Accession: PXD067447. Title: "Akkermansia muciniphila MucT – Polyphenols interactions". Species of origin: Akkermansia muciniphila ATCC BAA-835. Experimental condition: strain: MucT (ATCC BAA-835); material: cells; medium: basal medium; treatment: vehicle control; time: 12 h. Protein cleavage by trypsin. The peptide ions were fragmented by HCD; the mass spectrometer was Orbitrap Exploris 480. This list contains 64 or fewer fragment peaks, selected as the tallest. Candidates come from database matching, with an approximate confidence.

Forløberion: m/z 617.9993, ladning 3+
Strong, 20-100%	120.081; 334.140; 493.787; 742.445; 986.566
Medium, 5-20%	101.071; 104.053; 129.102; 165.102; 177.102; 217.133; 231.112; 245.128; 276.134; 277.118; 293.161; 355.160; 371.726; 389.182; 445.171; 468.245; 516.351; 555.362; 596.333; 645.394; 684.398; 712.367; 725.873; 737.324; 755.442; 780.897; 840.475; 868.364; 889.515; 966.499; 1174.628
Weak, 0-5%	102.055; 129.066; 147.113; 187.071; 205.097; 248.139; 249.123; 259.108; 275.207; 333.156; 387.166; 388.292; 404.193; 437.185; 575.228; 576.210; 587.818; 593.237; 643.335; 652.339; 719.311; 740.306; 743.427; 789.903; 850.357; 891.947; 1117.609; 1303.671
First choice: RPLNDLQEMAEGLPIR
Estimated probability: 0.90
Mods: none; Elemental formula: C79H134N24O25S; Calculated mass: 1850.9673 Da; Precursor error: +4.7 ppm; Explained intensity: 7%; Bonds covered: 4 of 15; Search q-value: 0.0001; Protein: Transcription termination factor Rho (rho, B2UR37); Protein positions: 68-83; Taxon: Akkermansia muciniphila; Precursor neutral mass: 1850.976 Da
Fragment assignments:
104.053 → M immonium
101.071 → Q immonium
555.362 → y5+
684.398 → y6+
755.442 → y7+
966.499 → b8+
102.055 → E immonium
Looks chimeric with: AGFQFEGMPFPEQLKK (3+), giving b2+ 129.066, y1+ 147.113, y2+ 275.207, b3+ 276.134, y3+ 388.292, b4+ 404.193, y4+ 516.351, y5+ 645.394, b7+ 737.324, y6+ 742.445, b8+ 868.364, y7+ 889.515, y8+ 986.566, y9+ 1117.609, y10+ 1174.628, y11+ 1303.671